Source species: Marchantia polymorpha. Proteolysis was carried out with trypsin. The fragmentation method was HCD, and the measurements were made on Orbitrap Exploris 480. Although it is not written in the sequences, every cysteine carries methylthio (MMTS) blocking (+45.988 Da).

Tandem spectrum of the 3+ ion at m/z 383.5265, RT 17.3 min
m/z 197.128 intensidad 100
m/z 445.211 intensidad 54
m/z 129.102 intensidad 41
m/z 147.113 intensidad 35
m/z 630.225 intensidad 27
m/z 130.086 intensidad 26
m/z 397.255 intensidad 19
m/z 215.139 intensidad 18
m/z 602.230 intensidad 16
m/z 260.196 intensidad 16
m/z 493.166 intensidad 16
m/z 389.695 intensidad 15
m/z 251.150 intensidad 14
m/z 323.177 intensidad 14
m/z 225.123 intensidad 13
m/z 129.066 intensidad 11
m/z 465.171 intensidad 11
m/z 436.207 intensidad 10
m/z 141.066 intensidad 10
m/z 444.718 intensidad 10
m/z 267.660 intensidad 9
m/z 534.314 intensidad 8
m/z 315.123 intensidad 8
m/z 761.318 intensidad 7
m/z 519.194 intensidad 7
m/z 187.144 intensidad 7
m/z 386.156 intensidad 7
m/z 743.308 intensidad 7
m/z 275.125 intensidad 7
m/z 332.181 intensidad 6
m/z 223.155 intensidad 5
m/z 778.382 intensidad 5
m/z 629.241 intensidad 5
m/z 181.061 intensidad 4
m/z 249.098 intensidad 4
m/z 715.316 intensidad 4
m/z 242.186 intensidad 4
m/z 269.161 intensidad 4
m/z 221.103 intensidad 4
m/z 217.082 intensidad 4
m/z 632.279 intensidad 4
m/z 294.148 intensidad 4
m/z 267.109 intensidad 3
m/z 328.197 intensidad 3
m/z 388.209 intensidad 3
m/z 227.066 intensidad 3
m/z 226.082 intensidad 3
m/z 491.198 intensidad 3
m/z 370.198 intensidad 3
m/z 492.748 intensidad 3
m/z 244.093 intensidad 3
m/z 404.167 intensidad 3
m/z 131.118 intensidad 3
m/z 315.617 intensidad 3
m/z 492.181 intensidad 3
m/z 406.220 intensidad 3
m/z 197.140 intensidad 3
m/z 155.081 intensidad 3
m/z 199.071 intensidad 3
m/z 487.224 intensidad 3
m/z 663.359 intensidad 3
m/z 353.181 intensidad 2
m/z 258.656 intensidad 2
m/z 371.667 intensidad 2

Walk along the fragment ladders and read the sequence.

Taking the precursor at m/z 383.5265 with its charge of 3+, we get a neutral mass of 1147.558 Da.

Beginning at water plus a proton (19.018), read the y ions from the C-terminus:
y1 147.113: +128.095 = K
y2 260.196: +113.083 = L/I
y3 397.255: +137.059 = H
y4 534.314: +137.059 = H
y5 663.359: +129.045 = E
y6 778.382: +115.023 = D
Interval from the last y ion to the full peptide (MH+): 370.18 = a gap of unknown composition

What the steps support is [370.18 Da]DEHHLK; they leave the rest open. L = Leu or Ile.

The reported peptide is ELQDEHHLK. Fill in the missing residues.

370.18: ELQ, 370.185 by calculation
Calculated mass 1147.562 Da; observed 1147.558 Da.

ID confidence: 99%
Peak identities:
mz,ion
129.10,y1-H2O
130.09,y1-NH3
147.11,y1
215.14,a2
225.12,b2-H2O
242.19,y2-H2O
260.20,y2
267.66,y4^2+
323.18,y5-H2O^2+
332.18,y5^2+
353.18,b3-H2O
386.16,int(EHH-H2O)
388.21,int(HHL)
389.70,y6^2+
397.26,y3
404.17,int(EHH)
444.72,y7-H2O^2+
445.21,y7-NH3^2+
519.19,int(DEHH)
534.31,y4
663.36,y5
778.38,y6